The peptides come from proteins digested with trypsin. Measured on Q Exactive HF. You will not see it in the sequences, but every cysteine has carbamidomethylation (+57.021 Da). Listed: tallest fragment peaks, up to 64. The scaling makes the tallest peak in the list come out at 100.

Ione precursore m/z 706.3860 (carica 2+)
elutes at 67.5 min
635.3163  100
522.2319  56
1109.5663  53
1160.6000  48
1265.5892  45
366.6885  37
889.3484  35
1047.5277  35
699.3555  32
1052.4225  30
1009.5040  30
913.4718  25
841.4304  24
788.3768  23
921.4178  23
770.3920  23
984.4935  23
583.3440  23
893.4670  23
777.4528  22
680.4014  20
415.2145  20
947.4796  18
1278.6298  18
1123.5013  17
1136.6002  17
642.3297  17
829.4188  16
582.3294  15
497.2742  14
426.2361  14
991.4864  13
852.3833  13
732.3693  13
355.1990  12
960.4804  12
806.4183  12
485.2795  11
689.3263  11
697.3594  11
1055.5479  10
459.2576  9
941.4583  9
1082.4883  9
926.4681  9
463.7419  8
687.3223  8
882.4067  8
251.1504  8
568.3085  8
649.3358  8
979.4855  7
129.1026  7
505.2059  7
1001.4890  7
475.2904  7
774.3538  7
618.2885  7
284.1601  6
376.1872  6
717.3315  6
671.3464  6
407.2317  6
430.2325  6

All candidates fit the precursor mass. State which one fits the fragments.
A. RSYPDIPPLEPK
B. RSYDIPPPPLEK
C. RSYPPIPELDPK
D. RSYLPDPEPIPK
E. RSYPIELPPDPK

B fits best. The matched b and y ions number 8 for A, 11 for B, 0 for C, 6 for D and 1 for E.

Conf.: very high
Identified fragments:
b5 635.3163
b4 522.2319
b6 2+ 366.6885
y5 583.3440
y7 777.4528
y6 680.4014
b7 2+ 415.2145
b7 829.4188
b6 732.3693
b8 926.4681
b8 2+ 463.7419
y1-H2O 129.1026
b4-NH3 505.2059
b5-NH3 618.2885